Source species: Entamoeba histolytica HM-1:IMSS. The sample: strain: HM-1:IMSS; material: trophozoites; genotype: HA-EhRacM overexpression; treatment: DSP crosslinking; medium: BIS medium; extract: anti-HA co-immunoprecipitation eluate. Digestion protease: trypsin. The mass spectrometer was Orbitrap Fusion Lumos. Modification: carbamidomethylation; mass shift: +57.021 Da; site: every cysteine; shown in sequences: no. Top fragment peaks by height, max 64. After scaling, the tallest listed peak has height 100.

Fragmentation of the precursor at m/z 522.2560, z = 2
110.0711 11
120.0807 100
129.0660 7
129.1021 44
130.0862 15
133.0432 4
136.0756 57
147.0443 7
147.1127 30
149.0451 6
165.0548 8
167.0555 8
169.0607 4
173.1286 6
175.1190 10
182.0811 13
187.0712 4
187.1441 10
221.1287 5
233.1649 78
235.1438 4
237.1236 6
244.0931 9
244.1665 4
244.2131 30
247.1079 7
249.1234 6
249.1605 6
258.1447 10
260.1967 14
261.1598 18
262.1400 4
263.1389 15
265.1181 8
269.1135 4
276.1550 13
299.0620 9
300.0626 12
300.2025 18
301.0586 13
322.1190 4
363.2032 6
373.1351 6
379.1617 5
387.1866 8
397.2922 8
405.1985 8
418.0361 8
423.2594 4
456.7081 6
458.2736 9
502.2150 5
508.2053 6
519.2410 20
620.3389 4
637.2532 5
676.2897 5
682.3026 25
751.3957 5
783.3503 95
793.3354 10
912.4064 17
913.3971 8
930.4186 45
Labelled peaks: y1+ +K at 147.1127, y2+ +E at 276.1550, y3+ +E at 405.1985, y4+ +N at 519.2410, y5+ +Y at 682.3026, y6+ +T at 783.3503, y7+ +F at 930.4186, b2+ +IF at 261.1598, y1-H2O+ at 129.1021, y1-NH3+ at 130.0862, y2-H2O+ at 258.1447, y3-H2O+ at 387.1866, y4-NH3+ at 502.2150, y7-H2O+ at 912.4064, y7-NH3+ at 913.3971, y7-H2O++ at 456.7081, a2+ at 233.1649, internal FT-CO at 221.1287, internal TY-CO at 237.1236, internal NE at 244.0931, internal TY-H2O at 247.1079, internal FT at 249.1234, internal TY at 265.1181, internal NEE at 373.1351, internal TYN at 379.1617, internal TYNE at 508.2053, immonium F at 120.0807, immonium Y at 136.0756
Potential peptides:
1. IFTYNEEK | 0.99
PTMs: none | Molecular formula: C48H70N10O16 | Calculated monoisotopic mass: 1042.4971 Da | Precursor error: +0.3 ppm | Intensity explained: 69% | Protein: Chorein, putative (EHI_067970, C4LTZ3) | Species: Entamoeba histolytica | Measured neutral mass: 1042.497 Da